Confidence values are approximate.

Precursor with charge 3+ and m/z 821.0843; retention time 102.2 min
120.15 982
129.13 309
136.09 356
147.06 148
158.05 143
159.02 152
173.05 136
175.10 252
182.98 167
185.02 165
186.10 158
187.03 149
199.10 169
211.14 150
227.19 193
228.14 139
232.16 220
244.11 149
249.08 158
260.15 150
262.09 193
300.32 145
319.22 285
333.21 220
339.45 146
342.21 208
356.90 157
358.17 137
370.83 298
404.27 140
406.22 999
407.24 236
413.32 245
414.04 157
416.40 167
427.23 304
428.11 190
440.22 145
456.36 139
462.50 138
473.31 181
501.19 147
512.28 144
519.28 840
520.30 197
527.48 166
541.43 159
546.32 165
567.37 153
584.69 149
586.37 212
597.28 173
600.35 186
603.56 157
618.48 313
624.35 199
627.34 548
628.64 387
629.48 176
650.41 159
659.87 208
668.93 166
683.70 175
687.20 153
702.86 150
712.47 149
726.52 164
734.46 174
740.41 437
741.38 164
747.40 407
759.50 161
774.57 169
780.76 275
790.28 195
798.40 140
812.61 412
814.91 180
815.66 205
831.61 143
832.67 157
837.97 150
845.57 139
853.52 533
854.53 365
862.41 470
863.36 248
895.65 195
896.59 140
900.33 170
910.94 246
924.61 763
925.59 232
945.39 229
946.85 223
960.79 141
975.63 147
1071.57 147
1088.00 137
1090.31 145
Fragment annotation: 175.10 -> y1 +R, 232.16 -> y2 +G, 319.22 -> y3 +S, 406.22 -> y4 +S, 519.28 -> y5 +I, 618.48 -> y6 +V, 747.40 -> y7 +E, 862.41 -> y8 +D, 603.56 -> y11^2 +DDL, 342.21 -> b3 +GRQ, 512.28 -> b5 +VA, 627.34 -> b6 +D, 740.41 -> b7 +L, 370.83 -> b7^2, 853.52 -> b8 +L, 427.23 -> b8^2, 924.61 -> b9 +A, 1071.57 -> b10 +F, 628.64 -> b12^2 +NA, 600.35 -> y6-H2O, 413.32 -> a4, 975.63 -> y18^2 or y9, 120.15 -> F immonium, 407.24 -> y4 isotope, 520.30 -> y5 isotope, 741.38 -> b7 isotope, 854.53 -> b8 isotope, 863.36 -> y8 isotope, 925.59 -> b9 isotope
Plausible peptides: {"GRQVADLLAFNADDLDEVISSGR": 0.99}
Formula: C104H169N31O38; Monoisotopic mass: 2460.2245 Da; Explained intensity: 46%; Bonds covered: 16 of 22; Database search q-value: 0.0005; Order not fixed by the main ion series: G1-Q3, V4-A5, N11-A12, D13-L15

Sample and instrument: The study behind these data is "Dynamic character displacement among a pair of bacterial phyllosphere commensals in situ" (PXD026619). Species listed for the study: Rhizobium sp. Leaf68 and Sphingomonas sp. Leaf257. The protease here was trypsin. MS/MS on Orbitrap Fusion, fragmentation by HCD. The fragment scans are low resolution (about ±0.5 m/z).